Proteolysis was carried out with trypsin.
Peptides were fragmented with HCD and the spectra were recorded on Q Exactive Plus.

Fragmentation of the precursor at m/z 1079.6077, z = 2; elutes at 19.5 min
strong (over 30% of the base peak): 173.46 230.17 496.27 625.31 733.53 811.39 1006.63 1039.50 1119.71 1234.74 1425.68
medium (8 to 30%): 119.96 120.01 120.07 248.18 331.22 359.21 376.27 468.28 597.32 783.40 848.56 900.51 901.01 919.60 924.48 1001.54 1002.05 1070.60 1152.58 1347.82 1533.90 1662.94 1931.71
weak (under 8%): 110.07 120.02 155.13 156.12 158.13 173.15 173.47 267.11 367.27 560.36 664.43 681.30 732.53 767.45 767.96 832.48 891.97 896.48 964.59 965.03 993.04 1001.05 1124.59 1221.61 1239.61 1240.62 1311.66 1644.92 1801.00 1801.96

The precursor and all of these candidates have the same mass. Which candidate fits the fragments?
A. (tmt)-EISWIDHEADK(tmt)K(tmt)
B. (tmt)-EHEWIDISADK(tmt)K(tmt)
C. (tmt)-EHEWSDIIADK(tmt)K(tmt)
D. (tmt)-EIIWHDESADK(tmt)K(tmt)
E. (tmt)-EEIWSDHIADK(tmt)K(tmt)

B. For the b and y ions, the match counts are 9 for A, 23 for B, 16 for C, 11 for D and 9 for E.

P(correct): 99%
Annotation: 376.27 is y1 | 733.53 is y2 | 848.56 is y3 | 919.60 is y4 | 1006.63 is y5 | 1119.71 is y6 | 560.36 is y6^2+ | 1234.74 is y7 | 1347.82 is y8 | 1533.90 is y9 | 767.45 is y9^2+ | 1662.94 is y10 | 900.51 is y11^2+ | 359.21 is b1 | 496.27 is b2 | 625.31 is b3 | 811.39 is b4 | 924.48 is b5 | 1039.50 is b6 | 1152.58 is b7 | 1239.61 is b8 | 1425.68 is b10 | 891.97 is b11^2+ | 1644.92 is y10-18 | 1221.61 is b8-18 | 331.22 is a1 | 468.28 is a2 | 597.32 is a3 | 783.40 is a4 | 896.48 is a5 | 1124.59 is a7 | 1070.60 is prec-18^2+ | 267.11 is int. HE | 110.07 is H immonium | 230.17 is tag ion | 767.96 is y9^2+ isotope | 901.01 is y11^2+ isotope | 1240.62 is b8 isotope